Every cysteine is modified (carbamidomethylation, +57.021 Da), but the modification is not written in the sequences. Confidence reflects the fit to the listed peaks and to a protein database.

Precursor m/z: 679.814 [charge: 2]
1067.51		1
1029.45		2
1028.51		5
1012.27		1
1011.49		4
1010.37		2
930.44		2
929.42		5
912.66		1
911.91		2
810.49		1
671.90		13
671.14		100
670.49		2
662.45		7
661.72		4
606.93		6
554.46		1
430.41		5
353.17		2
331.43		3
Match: unknown

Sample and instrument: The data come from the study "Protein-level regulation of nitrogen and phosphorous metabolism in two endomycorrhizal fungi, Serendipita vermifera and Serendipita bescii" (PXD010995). In terms of species, the sample is from Serendipita vermifera MAFF 305830. Experimental condition: method: 2D LC-MS/MS, LTQ Orbitrap. Cleavage enzyme: trypsin. Low-resolution MS/MS; allow 0.5 m/z on fragment masses.